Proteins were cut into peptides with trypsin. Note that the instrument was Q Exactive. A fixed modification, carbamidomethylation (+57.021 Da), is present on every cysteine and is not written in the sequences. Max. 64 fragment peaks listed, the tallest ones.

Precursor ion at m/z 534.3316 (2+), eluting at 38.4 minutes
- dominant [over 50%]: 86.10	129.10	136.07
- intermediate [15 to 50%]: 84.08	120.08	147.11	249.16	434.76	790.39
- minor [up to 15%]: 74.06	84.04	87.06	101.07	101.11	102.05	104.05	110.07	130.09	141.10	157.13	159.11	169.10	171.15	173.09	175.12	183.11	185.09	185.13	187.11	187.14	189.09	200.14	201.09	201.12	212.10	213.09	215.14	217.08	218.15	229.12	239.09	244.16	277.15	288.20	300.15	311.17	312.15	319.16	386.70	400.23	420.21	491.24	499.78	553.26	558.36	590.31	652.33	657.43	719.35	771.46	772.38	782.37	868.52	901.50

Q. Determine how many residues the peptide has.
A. 10 residues in total.

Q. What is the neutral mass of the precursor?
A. That works out to 1066.649 Da: (m/z − 1.00728) × 2.

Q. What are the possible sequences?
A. KAPNVINIAK
Estimated confidence: 99%

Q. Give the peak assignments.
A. 147.11 (y1); 218.15 (y2); 558.36 (y5); 657.43 (y6); 771.46 (y7); 868.52 (y8); 434.76 (y8++); 200.14 (b2); 129.10 (y1-H2O); 130.09 (y1-NH3); 201.12 (y2-NH3); 183.11 (b2-NH3); 101.11 (a1); 311.17 (internal PNV); 84.08 (imm. K-NH3); 86.10 (imm. L/I); 87.06 (imm. N)
Probably mixed in: YLAEVATGDK, charge 2, m/z 533.77; its peaks: 277.15 (b2); 319.16 (y3); 420.21 (y4); 491.24 (y5); 590.31 (y6); 719.35 (y7); 790.39 (y8)